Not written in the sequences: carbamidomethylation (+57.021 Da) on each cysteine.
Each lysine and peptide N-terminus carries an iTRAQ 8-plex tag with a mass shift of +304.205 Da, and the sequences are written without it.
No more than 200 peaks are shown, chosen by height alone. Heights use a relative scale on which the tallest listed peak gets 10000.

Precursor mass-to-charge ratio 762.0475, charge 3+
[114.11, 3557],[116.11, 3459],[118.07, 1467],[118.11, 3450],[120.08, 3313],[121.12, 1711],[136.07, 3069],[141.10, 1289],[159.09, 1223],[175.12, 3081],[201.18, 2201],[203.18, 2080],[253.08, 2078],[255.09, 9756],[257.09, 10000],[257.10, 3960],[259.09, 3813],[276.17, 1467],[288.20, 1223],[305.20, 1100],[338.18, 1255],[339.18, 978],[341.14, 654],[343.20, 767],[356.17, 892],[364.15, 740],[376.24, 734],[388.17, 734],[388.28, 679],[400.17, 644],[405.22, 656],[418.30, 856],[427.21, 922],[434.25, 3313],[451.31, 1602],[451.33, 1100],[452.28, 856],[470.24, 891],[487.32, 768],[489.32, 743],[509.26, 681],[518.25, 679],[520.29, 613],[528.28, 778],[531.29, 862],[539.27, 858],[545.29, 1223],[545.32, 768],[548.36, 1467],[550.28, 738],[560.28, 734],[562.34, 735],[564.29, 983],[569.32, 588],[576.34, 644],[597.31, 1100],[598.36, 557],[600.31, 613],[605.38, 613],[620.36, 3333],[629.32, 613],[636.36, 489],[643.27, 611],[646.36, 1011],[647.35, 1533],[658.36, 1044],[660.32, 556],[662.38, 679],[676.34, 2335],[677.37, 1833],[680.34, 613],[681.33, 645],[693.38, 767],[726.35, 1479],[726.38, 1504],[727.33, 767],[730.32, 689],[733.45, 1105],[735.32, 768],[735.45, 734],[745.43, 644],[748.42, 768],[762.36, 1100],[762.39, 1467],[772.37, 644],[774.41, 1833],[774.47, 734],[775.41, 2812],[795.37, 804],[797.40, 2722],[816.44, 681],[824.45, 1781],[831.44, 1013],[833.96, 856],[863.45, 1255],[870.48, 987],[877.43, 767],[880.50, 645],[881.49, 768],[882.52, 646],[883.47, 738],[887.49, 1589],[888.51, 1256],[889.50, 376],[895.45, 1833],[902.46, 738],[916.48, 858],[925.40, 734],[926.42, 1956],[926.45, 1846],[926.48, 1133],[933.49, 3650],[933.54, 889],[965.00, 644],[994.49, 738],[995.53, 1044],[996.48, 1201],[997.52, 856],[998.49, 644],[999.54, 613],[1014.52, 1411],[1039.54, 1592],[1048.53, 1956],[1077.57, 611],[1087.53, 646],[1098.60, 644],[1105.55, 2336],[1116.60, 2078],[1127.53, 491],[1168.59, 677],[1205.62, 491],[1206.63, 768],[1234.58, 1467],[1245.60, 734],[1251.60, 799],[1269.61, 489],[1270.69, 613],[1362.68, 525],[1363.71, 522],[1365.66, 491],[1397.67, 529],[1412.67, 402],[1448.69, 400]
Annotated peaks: 175.12 is y(1) +R, 276.17 is y(2) +T, 646.36 is y(5) +QIE, 774.41 is y(6) +Q, 887.49 is y(7) +L, 1116.60 is y(9) +TQ, 434.25 is b(1) +E, 597.31 is b(2) +Y, 726.35 is b(3) +E, 797.40 is b(4) +A, 926.45 is b(5) +E, 1039.54 is b(6) +L, 1269.61 is b(8) +ET, 1397.67 is b(9) +Q, 629.32 is y(5)-NH3, 870.48 is y(7)-NH3, 1098.60 is y(9)-H2O, 1251.60 is b(8)-H2O, 569.32 is a(2), 136.07 is Y immonium, 114.11 is reporter, 116.11 is reporter, 118.11 is reporter, 121.12 is reporter
Sequence: EYEAELETQLQQIETR (0.99)
Chemical formula: C91[13C]7H158N25[15N]O36
Theoretical neutral mass: 2283.1537 Da
Mass error: -14.5 ppm
Bonds covered: 13 of 15
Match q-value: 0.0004
Source protein: NUDE domain-containing protein (NDE1, A0ABI7XQE3)
Organism: Felis catus
Neutral mass: 2283.121 Da

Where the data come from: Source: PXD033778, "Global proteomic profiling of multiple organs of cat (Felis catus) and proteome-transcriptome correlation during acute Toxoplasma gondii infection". The sample comes from Felis catus. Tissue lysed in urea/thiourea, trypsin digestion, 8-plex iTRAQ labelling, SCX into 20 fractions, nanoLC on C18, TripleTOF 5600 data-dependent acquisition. Sample conditions: time: 7 days post-infection. The digesting enzyme was trypsin. Mass spectrometer: TripleTOF 5600.